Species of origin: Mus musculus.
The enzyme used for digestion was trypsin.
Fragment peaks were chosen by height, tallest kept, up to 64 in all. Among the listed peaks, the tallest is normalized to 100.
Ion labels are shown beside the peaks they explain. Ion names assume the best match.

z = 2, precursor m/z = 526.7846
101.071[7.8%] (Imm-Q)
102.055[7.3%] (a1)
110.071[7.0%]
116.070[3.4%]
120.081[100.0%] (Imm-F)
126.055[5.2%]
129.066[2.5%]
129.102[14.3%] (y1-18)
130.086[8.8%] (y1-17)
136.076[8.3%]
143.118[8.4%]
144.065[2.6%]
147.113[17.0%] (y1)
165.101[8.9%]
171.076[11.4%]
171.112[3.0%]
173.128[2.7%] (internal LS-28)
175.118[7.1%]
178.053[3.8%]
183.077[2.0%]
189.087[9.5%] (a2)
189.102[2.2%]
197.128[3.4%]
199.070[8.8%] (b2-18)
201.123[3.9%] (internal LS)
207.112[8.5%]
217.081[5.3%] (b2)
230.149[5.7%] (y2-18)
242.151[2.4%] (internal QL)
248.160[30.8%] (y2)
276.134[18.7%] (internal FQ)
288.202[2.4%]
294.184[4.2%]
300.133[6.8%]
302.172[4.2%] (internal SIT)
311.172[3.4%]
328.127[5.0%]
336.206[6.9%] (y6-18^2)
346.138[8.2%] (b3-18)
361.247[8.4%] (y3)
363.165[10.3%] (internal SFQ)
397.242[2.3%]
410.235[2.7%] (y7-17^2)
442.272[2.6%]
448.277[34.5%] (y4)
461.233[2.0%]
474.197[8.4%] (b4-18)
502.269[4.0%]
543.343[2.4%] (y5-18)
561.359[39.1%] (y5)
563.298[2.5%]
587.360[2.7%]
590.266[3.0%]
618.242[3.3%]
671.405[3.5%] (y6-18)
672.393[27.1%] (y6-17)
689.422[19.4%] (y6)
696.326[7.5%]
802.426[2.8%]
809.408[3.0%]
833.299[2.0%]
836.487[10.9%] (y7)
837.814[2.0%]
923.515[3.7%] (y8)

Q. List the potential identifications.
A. ESFQLSITK (secure)

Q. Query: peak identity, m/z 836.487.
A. That peak, m/z 836.487, is y7: the last 7 residues (FQLSITK), charge 1+.

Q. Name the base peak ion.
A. For m/z 120.081, the assignment is Imm-F: the immonium ion of phenylalanine.